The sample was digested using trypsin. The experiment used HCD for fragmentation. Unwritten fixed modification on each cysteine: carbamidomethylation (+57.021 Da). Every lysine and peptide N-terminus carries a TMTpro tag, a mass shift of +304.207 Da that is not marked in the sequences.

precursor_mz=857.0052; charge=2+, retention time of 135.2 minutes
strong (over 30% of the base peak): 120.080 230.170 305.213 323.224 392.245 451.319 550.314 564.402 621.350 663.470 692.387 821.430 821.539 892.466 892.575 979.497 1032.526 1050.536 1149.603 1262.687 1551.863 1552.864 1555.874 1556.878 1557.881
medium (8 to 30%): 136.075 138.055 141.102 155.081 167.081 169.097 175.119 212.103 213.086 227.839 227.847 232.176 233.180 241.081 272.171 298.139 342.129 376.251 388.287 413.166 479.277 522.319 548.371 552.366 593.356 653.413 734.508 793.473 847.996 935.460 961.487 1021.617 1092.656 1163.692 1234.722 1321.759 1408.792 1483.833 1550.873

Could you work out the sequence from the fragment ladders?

For precursor m/z 857.0052 and charge 2+: neutral mass 1711.996 Da.

y series, C-terminal end first, starting from the mass of water plus a proton (19.018):
y1 451.319: +432.301 = K(+304.21)
y2 564.402: +113.083 = L/I
y3 663.470: +99.068 = V
y4 734.508: +71.038 = A
y5 821.539: +87.031 = S
y6 892.575: +71.036 = A
y7 1021.617: +129.042 = E
y8 1092.656: +71.039 = A
y9 1163.692: +71.036 = A
y10 1234.722: +71.030 = A
y11 1321.759: +87.037 = S
The gap from the last y ion to the whole peptide (MH+) is 391.24, which corresponds to S with the terminal +304.21

b series, read from the N-terminus, beginning at a proton (1.007):
b1 392.245: +391.238 = S with the terminal +304.21
b2 479.277: +87.032 = S
b3 550.314: +71.037 = A
b4 621.350: +71.036 = A
b5 692.387: +71.037 = A
b6 821.430: +129.043 = E
b7 892.466: +71.036 = A
b8 979.497: +87.031 = S
b9 1050.536: +71.039 = A
b10 1149.603: +99.067 = V
b11 1262.687: +113.084 = L/I
The last b ion falls 432.31 short of MH+ minus water, which corresponds to K(+304.21)

Matched to SSAAAEASAVLK, 1711.997 Da calc. The mass differences alone cannot distinguish L from I.

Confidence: 99%
Ion assignments: y(1)+ = 451.319 | y(2)+ = 564.402 | y(3)+ = 663.470 | y(4)+ = 734.508 | y(5)+ = 821.539 | y(6)+ = 892.575 | y(7)+ = 1021.617 | y(8)+ = 1092.656 | y(9)+ = 1163.692 | y(10)+ = 1234.722 | y(11)+ = 1321.759 | b(1)+ = 392.245 | b(2)+ = 479.277 | b(3)+ = 550.314 | b(4)+ = 621.350 | b(5)+ = 692.387 | b(6)+ = 821.430 | b(7)+ = 892.466 | b(8)+ = 979.497 | b(9)+ = 1050.536 | b(10)+ = 1149.603 | b(11)+ = 1262.687 | b(8)-H2O+ = 961.487 | b(9)-H2O+ = 1032.526 | a(3)+ = 522.319 | a(4)+ = 593.356 | precursor-H2O++ = 847.996 | tag ion = 305.213